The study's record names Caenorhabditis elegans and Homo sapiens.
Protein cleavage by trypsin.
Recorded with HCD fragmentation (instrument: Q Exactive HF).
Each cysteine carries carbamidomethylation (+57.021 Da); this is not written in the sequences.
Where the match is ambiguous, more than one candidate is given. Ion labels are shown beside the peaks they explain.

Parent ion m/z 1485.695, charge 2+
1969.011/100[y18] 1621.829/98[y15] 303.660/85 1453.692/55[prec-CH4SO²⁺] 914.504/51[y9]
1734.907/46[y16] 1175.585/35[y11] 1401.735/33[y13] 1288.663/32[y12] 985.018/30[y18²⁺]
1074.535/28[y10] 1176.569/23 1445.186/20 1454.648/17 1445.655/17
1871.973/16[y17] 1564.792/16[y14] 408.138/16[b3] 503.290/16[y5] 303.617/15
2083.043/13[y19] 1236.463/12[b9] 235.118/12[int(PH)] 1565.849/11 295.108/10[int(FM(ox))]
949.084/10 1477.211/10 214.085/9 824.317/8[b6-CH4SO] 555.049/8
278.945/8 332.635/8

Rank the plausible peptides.
DYEFM(ox)WNPHLGYILTCPSNLGTGLR - almost certain

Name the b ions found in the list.
b3 and b9.

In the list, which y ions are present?
y5, y9, y10, y11, y12, y13, y14, y15, y16, y17, y18 and y19.

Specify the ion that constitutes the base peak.
You are looking at y18 at m/z 1969.011, which corresponds to the last 18 residues (PHLGYILTCPSNLGTGLR), charge 1+.

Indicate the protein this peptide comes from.
Creatine kinase B-type (CKB, P12277, Homo sapiens), residues 268 to 292.